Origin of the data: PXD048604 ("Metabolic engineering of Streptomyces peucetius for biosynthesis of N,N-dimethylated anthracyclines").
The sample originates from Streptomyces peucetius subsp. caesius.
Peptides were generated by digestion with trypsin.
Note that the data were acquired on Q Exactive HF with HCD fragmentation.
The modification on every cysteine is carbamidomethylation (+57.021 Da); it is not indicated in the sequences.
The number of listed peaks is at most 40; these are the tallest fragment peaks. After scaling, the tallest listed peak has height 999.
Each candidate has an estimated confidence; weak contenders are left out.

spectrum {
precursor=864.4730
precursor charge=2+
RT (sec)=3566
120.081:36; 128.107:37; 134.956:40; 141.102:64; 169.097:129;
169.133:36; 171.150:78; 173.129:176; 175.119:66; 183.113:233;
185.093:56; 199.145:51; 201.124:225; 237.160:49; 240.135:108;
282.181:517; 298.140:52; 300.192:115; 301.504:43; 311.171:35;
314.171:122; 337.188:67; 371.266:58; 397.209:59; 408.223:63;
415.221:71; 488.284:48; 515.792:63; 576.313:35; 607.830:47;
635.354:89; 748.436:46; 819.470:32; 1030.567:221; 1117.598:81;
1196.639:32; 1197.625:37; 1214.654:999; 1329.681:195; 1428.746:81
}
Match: VTVVDPSPNALFALER - 99%
Calculated monoisotopic mass: 1726.9254 Da
Mass error: +3.5 ppm
Intensity explained: 81%
Backbone bonds with an ion: 11 of 15
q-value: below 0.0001
Source protein: Methyltransferase (OGH68_09165, A0ABY6I3S8)
Location: 68-83
Species: Streptomyces peucetius
Observed mass: 1726.931 Da
Explained peaks:
y1: 175.119
y4: 488.284
y5: 635.354
y6: 748.436
y7: 819.470
y9: 1030.567
y9 2+: 515.792
y10: 1117.598
y11: 1214.654
y11 2+: 607.830
y12: 1329.681
y13: 1428.746
b2: 201.124
b3: 300.192
y11-H2O: 1196.639
y11-NH3: 1197.625
b2-H2O: 183.113
b3-H2O: 282.181
a2: 173.129
internal-VV-CO: 171.150
internal-PS: 185.093
internal-VV: 199.145
internal-VVD: 314.171
internal-TVVD: 415.221
immonium F: 120.081